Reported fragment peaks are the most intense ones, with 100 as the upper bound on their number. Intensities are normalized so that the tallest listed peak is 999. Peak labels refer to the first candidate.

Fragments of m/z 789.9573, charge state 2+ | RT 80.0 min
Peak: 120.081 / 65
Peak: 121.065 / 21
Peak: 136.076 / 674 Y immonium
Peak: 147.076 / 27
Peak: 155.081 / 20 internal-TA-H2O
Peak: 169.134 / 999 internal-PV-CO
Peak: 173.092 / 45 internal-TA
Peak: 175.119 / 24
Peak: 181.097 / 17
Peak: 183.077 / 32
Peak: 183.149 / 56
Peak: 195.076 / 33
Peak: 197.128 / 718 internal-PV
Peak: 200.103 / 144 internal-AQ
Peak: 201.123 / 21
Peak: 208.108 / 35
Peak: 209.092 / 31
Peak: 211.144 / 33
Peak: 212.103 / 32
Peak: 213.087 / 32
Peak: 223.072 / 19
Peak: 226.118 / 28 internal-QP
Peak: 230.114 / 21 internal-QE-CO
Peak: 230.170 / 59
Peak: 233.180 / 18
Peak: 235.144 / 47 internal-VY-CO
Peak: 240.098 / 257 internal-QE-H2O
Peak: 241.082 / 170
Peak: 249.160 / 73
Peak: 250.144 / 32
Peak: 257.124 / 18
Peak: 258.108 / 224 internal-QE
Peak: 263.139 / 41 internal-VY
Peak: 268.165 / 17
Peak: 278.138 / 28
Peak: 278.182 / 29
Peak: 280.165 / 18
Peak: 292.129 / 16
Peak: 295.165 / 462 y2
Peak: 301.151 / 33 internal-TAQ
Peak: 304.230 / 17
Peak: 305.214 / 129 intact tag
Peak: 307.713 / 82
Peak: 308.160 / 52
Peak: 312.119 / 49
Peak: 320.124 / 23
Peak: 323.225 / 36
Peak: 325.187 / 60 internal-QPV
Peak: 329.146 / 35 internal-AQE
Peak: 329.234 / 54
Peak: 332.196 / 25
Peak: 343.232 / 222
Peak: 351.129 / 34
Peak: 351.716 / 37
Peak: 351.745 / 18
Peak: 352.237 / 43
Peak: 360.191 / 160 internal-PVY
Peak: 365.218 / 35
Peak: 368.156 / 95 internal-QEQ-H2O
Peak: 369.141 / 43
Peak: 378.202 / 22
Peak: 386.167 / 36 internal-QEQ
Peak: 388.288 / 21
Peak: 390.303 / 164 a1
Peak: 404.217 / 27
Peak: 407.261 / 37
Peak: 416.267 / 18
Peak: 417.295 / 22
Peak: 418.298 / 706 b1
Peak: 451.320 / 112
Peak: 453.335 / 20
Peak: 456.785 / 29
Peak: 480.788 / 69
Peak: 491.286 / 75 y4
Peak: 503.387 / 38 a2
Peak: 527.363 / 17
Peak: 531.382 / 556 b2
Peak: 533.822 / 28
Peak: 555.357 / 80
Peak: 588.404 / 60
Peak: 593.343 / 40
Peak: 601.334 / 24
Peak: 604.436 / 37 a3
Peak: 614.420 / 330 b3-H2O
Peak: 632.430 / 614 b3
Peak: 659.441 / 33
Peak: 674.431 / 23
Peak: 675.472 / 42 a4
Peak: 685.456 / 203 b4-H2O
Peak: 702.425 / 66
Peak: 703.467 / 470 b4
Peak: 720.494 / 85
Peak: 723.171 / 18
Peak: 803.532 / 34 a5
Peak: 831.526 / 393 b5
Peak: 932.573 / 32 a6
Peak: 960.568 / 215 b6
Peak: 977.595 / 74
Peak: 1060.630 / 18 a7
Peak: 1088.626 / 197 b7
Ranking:
- (tmtpro)-LLTAQEQPVYI (secure, 99%)
Monoisotopic mass: 1577.8989 Da
Explained intensity: 76%
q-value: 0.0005
Protein match: Amyloid-beta A4 precursor protein-binding family A member 1 (Apba1, O35430)
Neutral mass: 1577.900 Da

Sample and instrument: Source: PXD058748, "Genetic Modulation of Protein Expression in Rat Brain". Sample from Rattus norvegicus. Recorded for this sample: material: whole brain. Proteins were proteolysed with trypsin. Spectra were recorded on Orbitrap Fusion using HCD fragmentation.